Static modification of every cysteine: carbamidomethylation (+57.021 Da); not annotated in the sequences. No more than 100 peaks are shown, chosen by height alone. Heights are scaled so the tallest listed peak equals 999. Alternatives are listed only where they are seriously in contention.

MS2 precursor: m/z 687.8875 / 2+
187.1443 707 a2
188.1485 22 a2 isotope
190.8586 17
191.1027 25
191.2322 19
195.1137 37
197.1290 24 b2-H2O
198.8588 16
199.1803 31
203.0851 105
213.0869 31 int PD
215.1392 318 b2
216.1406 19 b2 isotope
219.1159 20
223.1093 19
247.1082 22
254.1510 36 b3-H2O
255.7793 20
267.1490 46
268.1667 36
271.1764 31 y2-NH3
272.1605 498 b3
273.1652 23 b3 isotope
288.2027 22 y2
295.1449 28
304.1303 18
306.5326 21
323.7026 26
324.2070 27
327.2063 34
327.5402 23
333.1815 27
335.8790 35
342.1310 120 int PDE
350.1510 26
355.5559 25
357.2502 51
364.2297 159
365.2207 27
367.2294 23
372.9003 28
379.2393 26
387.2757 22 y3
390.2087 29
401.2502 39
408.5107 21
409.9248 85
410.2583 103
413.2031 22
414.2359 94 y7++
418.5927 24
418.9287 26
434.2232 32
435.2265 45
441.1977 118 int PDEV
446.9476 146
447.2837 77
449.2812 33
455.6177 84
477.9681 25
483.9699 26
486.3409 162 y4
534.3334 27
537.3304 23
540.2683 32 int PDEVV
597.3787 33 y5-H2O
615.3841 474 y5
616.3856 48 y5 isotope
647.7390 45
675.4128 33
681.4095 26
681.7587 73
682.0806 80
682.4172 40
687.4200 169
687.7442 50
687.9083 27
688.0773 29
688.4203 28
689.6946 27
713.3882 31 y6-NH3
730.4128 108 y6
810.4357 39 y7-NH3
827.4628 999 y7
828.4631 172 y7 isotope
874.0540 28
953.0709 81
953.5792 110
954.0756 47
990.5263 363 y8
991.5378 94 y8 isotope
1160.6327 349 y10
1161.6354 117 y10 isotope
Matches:
1. TLGLYPDEVVLR (confident)
Modifications: none
Calculated monoisotopic mass: 1373.7555 Da
Backbone bonds with an ion: 9 of 11

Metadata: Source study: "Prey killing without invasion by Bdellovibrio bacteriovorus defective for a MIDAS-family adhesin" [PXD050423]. Sample details: organism: Escherichia coli prey with Bdellovibrio bacteriovorus predator; strain: B. bacteriovorus HD100 Δbd0875 on E. coli S17-1; material: empty bdelloplasts enriched by Percoll gradient; genotype: predator deletion of bd0875 (MIDAS adhesin). Cleaved with trypsin. Precursors were fragmented using HCD; instrument: Q Exactive.